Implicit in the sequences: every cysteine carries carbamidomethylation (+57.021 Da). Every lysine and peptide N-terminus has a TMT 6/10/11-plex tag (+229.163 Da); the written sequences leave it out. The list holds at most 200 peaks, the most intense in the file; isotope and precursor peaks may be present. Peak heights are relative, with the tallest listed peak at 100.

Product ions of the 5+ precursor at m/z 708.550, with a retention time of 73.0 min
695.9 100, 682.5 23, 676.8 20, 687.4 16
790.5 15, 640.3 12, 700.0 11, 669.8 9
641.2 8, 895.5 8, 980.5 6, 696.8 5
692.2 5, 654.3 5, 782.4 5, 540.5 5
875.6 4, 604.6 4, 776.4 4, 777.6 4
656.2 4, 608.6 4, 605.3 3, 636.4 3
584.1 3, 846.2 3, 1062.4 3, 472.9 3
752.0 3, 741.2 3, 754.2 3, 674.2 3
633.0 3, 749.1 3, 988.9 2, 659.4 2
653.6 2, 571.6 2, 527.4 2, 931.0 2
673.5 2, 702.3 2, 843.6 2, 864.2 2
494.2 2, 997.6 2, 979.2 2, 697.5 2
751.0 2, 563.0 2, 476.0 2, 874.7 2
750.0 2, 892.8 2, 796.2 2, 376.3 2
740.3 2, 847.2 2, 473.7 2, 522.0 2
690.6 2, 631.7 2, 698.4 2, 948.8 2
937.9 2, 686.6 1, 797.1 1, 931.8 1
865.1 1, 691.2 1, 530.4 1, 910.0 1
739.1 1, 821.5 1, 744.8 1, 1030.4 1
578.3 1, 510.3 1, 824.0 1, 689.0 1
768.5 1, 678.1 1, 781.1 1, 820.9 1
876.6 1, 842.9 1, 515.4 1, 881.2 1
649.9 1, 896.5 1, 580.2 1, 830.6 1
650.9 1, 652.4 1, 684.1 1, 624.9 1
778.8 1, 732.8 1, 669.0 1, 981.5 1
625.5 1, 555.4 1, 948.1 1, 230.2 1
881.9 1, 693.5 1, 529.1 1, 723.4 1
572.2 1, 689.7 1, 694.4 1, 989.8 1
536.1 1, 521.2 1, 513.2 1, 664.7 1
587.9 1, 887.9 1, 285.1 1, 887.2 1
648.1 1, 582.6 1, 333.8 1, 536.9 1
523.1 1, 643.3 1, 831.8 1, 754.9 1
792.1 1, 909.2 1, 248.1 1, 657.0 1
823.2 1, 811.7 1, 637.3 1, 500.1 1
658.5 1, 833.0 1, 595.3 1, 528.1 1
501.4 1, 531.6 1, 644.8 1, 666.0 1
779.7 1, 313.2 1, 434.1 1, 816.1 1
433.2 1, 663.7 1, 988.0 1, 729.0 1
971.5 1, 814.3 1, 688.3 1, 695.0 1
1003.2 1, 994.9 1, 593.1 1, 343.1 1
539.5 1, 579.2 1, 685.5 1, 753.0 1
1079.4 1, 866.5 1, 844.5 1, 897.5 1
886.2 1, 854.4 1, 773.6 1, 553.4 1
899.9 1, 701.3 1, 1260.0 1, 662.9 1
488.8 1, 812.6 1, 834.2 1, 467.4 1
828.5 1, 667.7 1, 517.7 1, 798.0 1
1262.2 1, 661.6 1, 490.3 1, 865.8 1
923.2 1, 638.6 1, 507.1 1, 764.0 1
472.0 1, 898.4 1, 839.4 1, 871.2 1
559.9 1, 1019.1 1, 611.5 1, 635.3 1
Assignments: [(540.5, "y6++"), (640.3, "y8++"), (782.4, "y10++"), (875.6, "y11++"), (980.5, "y13++"), (790.5, "b10++"), (895.5, "b12++"), (776.4, "y4-H2O"), (700.0, "y9-H2O++")]
Peptide candidates:
1. EFGSVDDENKPIWM[Oxidation]HAEEREECK | 99%
PTMs: oxidation on M14 | Elemental formula: C144[13C]12H239N36[15N]3O50S2 | Calculated mass: 3537.7113 Da | Bonds covered: 5 of 22 | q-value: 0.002 | Source protein: Kinesin light chain 1 (Klc1, O88447) | Observed mass: 3537.714 Da | Order not shown by the fragments: E1-K10, P11-I12, M14-H15, A16-E17, E18-K23

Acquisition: Sample species: Mus musculus. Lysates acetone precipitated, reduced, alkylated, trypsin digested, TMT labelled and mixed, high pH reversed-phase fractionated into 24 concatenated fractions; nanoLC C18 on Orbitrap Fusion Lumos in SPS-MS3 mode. The peptides come from proteins digested with trypsin. The method of fragmentation was CID. Fragment masses are of low resolution, good to about 0.5 m/z.